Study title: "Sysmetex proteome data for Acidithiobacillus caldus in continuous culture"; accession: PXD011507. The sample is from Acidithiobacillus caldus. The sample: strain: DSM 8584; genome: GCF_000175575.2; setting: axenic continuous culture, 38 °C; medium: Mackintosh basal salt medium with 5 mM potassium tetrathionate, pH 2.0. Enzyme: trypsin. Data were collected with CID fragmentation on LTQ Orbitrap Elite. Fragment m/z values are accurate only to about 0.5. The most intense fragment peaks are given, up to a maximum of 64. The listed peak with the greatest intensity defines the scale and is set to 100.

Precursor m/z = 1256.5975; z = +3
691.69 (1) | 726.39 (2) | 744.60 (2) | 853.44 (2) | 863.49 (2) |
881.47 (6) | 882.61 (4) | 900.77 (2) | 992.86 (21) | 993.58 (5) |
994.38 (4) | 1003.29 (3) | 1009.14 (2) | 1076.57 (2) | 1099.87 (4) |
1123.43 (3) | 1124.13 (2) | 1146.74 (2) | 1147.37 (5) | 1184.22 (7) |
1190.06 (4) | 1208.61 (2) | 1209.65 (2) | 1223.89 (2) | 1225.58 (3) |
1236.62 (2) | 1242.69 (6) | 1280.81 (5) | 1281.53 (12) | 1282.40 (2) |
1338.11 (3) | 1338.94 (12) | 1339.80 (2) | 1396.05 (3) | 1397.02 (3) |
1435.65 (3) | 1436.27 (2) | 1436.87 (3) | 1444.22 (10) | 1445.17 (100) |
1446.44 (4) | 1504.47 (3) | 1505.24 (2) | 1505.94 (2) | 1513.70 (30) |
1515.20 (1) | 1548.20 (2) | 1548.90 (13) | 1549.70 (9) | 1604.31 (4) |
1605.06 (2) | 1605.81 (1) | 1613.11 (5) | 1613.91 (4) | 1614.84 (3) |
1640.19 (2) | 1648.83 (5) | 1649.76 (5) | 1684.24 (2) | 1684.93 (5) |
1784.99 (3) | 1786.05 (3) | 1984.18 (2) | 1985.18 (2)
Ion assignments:
  992.86 y18++
  1280.81 y23++
  1338.11 y24++ +D
  1444.22 y26++ +PD
  881.47 b9+
  1208.61 b12+ +PDD
  1242.69 b24++
  1445.17 b27++ +TRF
  853.44 a9+
  882.61 b9+ iso1
  1209.65 b12+ iso1
Sequences that fit:
1. TTQAAAEAHPDDLANYDAILFGTPTRFGNMSGQMR - 90%
PTMs: none
Molecular formula: C161H247N47O54S2
Calculated mass: 3766.7468 Da
Intensity explained: 43%
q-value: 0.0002
Protein: NAD(P)H dehydrogenase (quinone) (BAE27_12155, A0A1E7YKB1)
Position in protein: 55-89
Species: Acidithiobacillus caldus
Precursor neutral mass: 3766.771 Da